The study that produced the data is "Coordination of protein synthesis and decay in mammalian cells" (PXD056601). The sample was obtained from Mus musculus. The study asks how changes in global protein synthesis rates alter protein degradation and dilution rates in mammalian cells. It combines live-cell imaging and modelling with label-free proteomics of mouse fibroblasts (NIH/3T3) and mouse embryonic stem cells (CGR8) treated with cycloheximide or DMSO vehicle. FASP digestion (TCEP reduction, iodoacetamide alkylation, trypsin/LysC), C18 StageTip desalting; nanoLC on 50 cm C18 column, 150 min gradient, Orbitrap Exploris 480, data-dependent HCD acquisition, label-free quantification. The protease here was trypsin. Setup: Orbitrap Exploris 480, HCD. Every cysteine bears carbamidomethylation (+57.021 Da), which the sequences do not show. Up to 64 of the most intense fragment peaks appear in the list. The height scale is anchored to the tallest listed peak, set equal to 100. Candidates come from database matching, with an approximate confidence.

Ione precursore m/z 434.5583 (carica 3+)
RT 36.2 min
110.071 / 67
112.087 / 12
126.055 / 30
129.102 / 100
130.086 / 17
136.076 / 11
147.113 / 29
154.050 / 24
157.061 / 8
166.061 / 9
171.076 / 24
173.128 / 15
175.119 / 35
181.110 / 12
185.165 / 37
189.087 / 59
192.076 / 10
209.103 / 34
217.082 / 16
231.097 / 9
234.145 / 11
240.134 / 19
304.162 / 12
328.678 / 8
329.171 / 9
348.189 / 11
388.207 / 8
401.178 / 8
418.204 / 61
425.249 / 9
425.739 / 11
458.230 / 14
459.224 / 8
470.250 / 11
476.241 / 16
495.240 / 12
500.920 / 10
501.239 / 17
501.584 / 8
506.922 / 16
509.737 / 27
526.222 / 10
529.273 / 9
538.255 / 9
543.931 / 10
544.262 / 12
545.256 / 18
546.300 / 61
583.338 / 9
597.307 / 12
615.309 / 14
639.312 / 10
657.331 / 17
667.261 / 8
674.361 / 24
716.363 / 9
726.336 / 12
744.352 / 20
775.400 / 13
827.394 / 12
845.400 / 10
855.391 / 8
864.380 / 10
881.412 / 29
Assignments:
110.07: imm(H)
129.10: y1-H2O
130.09: y1-NH3
136.08: imm(Y)
147.11: y1
185.17: a2
234.15: y2
348.19: y3
458.23: y4-H2O
459.22: y4-NH3
476.24: y4
509.74: y8++
545.26: y9++
639.31: y5
864.38: y7-NH3
881.41: y7
Sequence: VIAHNQYQNSK (very high)
Modified residues: none
Formula: C56H88N18O18
Mass error: +0.5 ppm
Matched intensity: 34%
Cleavages seen: 8 of 10
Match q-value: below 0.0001
Measured neutral mass: 1300.653 Da
Probably mixed in: SEEERVTETQKNER, charge 4, m/z 434.46; its peaks: y1 175.12, b2 217.08, y2 304.16, y3 418.20, y4 546.30, y5 674.36, y6 775.40